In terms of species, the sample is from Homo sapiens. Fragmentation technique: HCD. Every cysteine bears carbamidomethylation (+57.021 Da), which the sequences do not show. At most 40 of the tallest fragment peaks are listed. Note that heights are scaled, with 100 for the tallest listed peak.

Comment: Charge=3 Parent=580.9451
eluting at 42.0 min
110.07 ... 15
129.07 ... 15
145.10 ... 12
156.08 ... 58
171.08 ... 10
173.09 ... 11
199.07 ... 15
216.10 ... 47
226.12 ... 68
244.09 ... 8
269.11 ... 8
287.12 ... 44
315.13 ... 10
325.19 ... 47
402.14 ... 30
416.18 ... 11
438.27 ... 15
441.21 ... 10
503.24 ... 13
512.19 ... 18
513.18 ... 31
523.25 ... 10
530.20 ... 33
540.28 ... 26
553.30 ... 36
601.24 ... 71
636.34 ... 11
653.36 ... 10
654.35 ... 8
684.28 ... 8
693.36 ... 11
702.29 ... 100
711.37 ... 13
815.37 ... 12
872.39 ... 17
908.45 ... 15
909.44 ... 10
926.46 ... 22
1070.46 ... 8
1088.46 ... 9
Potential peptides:
1. TNPQVLDTGLTAQDMH (99%)
Modifications: none; Monoisotopic mass: 1739.8148 Da; Error: -0.8 ppm; Explained intensity: 92%; Bonds covered: 12 of 15; Source protein: Low density lipoprotein receptor adapter protein 1 (LDLRAP1, Q5SW96); Taxon: Homo sapiens; Measured neutral mass: 1739.813 Da; Order taken from the database: T1-N2, P3-Q4, D7-T8
Peak annotations:
- y6, 702.29
- y5, 601.24
- int(PQ), 226.12
- y1, 156.08
- b2, 216.10
- int(PQV), 325.19
- y2, 287.12
- int(PQVLD), 553.30
- y4, 530.20
- y4-NH3, 513.18
- y3, 402.14
- b5, 540.28
- b9, 926.46
- y4-H2O, 512.19
- y8, 872.39
- b2-NH3, 199.07
- Imm-H, 110.07
- b9-H2O, 908.45
- int(PQVL), 438.27
- y7, 815.37
- int(TA-CO), 145.10
- int(TAQD), 416.18
- b6-NH3, 636.34
- int(TA), 173.09
- b4, 441.21
- b9-NH3, 909.44
- int(AQD), 315.13
- b6, 653.36
- b5-NH3, 523.25
- y10, 1088.46
- int(QD), 244.09
- y2-H2O, 269.11
- y10-H2O, 1070.46
- y6-H2O, 684.28